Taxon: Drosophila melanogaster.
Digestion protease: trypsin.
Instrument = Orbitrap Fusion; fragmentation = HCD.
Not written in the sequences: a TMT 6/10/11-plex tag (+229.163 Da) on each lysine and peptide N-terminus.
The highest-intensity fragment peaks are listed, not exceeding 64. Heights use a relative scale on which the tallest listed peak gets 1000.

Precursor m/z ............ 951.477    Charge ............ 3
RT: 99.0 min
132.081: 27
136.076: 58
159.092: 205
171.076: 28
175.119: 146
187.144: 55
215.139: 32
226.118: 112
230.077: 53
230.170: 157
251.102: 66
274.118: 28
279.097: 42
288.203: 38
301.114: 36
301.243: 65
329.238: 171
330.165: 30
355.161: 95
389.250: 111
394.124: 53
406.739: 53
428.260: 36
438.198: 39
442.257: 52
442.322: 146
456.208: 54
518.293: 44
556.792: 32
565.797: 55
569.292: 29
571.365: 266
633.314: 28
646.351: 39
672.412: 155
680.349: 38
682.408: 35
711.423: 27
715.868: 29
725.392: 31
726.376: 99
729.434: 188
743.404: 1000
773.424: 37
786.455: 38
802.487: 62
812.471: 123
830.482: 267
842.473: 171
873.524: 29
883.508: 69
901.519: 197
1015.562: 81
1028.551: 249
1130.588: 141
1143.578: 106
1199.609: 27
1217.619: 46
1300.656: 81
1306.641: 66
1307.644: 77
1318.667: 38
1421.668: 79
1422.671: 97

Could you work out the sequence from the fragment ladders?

Taking the precursor at m/z 951.477 with its charge of 3+, we get a neutral mass of 2851.409 Da.

y series | from C-terminus | start H2O + H+ (19.018):
y1 175.119: +156.101 = R
y2 288.203: +113.084 = L/I
y3 389.250: +101.047 = T
y4 518.293: +129.043 = E
y5 646.351: +128.058 = Q
y6 743.404: +97.053 = P
y7 842.473: +99.069 = V
y8 1028.551: +186.078 = W
y9 1143.578: +115.027 = D
y10 1306.641: +163.063 = Y
y11 1421.668: +115.027 = D
Last y ion to whole peptide (MH+): 1430.75 = residues left unassigned

Beginning at a proton (1.007), read the b ions from the N-terminus:
b1 329.238: +328.231 = V with the terminal +229.16
b2 442.322: +113.084 = L/I
b3 571.365: +129.043 = E
b4 672.412: +101.047 = T
b5 729.434: +57.022 = G
b6 830.482: +101.048 = T
b7 901.519: +71.037 = A
b8 1015.562: +114.043 = N
b9 1130.588: +115.026 = D
b10 1217.619: +87.031 = S
b11 1318.667: +101.048 = T

From b 1318.667, y 1421.668 and the neutral mass: 113.09 = L/I

VIETGTANDSTIDYDWVPQETLR, calculated mass 2851.408 Da, is the peptide that was matched. These steps cannot tell L from I.

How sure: firm, 99%
Ion assignments: 175.119 is y1, 288.203 is y2, 389.250 is y3, 518.293 is y4, 646.351 is y5, 743.404 is y6, 842.473 is y7, 1028.551 is y8, 1143.578 is y9, 1306.641 is y10, 1421.668 is y11, 329.238 is b1, 442.322 is b2, 571.365 is b3, 672.412 is b4, 729.434 is b5, 830.482 is b6, 901.519 is b7, 1015.562 is b8, 1130.588 is b9, 1217.619 is b10, 1318.667 is b11, 725.392 is y6-18, 726.376 is y6-17, 711.423 is b5-18, 812.471 is b6-18, 883.508 is b7-18, 1199.609 is b10-18, 1300.656 is b11-18, 301.243 is a1, 802.487 is a6, 873.524 is a7, 187.144 is int(TI-28), 215.139 is int(TI), 226.118 is int(PQ), 230.077 is int(ND), 251.102 is int(DY-28), 279.097 is int(DY), 301.114 is int(AND), 330.165 is int(TID), 355.161 is int(PQE), 394.124 is int(DYD), 456.208 is int(PQET), 569.292 is int(PQETL), 136.076 is Y immonium, 159.092 is W immonium, 230.170 is tag ion, 1307.644 is y10 M+1, 1422.671 is y11 M+1